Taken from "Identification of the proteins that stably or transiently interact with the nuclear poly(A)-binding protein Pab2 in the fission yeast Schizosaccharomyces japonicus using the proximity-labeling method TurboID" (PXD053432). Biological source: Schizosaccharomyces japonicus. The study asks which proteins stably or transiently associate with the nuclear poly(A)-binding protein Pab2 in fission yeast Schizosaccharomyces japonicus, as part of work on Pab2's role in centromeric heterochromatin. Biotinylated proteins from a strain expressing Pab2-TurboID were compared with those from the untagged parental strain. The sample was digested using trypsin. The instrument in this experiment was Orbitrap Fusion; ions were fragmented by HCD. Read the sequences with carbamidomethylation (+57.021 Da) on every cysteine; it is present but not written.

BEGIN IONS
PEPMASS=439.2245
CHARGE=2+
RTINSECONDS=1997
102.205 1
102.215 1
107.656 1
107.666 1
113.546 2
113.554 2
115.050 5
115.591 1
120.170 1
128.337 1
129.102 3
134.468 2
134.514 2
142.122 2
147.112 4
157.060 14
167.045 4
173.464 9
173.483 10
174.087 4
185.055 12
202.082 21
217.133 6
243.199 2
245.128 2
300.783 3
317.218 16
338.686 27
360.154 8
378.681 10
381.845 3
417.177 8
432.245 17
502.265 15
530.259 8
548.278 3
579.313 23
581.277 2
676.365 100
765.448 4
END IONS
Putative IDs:
1) SNPFDGLK (99%)
Modifications: none; Chemical formula: C39H60N10O13; Theoretical neutral mass: 876.4341 Da; Precursor error: +0.4 ppm; Explained intensity: 72%; Bonds covered: 5 of 7; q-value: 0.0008; Order taken from the database: S1-N2, G6-L7
Fragment assignments: y6 = 676.365 | y6^2 = 338.686 | y5 = 579.313 | b2 = 202.082 | y4 = 432.245 | y3 = 317.218 | b2-NH3 = 185.055 | int PFDG = 417.177 | int PFD = 360.154 | int PFDGL = 530.259 | int PF-CO = 217.133 | a2 = 174.087 | y1 = 147.112 | y1-H2O = 129.102 | int PF = 245.128